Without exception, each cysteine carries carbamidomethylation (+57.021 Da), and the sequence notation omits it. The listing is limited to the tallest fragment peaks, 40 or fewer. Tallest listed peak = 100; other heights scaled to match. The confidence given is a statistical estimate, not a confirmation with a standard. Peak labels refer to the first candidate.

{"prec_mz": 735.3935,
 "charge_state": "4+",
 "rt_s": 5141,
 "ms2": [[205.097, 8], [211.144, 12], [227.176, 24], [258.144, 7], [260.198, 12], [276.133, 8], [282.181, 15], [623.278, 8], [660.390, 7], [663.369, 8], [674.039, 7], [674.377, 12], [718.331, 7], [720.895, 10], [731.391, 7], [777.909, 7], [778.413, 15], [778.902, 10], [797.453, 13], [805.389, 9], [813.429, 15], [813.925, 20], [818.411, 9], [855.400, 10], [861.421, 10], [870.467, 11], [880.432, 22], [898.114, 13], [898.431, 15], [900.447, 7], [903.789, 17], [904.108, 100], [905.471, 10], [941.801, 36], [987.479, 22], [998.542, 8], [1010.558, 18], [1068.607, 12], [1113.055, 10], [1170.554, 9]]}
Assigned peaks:
b2	205.097
internal-SGL	258.144
y2	260.198
b3	276.133
internal-PLA	282.181
y6	660.390
y13^2	663.369
y20^3	674.039
y20^3 isotope	674.377
b7	718.331
y15^2	777.909
y15^2 isotope	778.413
y7	797.453
y16^2	813.429
y16^2 isotope	813.925
b9-H2O	900.447
y20^2	1010.558
y10	1068.607
ID: GFAEALESIPLALADNSGLSAIHTLGEIK isolated at M+1 - 0.75; or GFAEALESIPLALADN[Deamidated]SGLSAIHTLGEIK - 0.15
Deamidation and a 13C precursor both add about 1 Da.
Protein match: T-complex protein 1 subunit epsilon (PSYICH_LOCUS14974, A0A9P0GH00)
Protein positions: 451-479
Measured neutral mass: 2937.545 Da (M+1 peak)

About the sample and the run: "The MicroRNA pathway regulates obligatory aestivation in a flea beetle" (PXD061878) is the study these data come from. Species sampled: Psylliodes chrysocephalus. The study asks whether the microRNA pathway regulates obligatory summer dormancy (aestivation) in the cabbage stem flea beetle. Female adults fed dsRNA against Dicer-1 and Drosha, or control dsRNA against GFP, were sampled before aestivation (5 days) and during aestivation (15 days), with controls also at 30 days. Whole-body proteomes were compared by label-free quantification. Experimental condition: material: whole body, adult females (pool of 4). Proteolytic enzyme: trypsin. The spectra come from Q Exactive, and fragmentation was by HCD.